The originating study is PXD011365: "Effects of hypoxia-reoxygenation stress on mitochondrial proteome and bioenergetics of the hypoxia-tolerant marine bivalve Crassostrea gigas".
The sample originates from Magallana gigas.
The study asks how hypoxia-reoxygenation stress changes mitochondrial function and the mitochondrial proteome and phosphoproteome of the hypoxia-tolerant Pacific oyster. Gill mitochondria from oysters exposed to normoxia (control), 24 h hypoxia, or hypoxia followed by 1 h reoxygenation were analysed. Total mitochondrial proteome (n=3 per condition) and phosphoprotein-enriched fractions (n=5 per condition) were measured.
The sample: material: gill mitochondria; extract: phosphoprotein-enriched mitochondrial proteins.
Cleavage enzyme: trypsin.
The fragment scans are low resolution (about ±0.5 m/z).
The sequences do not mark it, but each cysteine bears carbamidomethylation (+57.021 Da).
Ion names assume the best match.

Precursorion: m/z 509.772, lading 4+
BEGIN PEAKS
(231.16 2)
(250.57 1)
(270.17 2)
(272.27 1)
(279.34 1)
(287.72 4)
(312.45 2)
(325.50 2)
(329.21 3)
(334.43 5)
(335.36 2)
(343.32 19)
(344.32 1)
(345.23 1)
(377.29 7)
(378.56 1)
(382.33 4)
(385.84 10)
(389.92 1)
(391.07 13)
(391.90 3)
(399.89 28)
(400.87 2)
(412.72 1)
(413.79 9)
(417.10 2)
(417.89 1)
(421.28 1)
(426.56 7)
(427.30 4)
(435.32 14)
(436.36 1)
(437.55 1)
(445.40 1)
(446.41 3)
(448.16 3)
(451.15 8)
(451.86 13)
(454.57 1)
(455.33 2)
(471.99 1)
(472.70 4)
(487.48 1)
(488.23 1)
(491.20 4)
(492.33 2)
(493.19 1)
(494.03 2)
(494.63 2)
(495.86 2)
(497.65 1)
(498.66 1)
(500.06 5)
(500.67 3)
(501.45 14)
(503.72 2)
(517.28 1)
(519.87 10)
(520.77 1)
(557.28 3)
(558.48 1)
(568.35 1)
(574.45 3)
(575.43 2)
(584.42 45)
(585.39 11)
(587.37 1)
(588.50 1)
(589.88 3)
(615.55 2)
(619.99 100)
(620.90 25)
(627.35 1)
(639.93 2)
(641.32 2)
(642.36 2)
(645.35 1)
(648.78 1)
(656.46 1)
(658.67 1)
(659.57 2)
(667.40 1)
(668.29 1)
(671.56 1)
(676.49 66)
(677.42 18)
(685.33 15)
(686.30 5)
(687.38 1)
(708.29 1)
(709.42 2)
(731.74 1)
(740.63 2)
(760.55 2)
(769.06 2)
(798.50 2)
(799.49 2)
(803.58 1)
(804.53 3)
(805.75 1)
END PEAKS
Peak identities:
343.32 → b6^2 or a3
399.89 → b7^2
413.79 → y11^3
435.32 → b8^2
448.16 → y4
519.87 → y9^2
557.28 → b5
584.42 → y10^2
619.99 → y11^2
676.49 → y12^2
685.33 → b6
686.30 → b6 M+1
740.63 → y13^2
769.06 → y14^2
798.50 → b7
Candidates, best first:
1. LRTEGQLAEFTVDKDSVK	very strong, 99%
Mods: none | Formula: C88H146N24O31 | Bond coverage: 7 of 17 | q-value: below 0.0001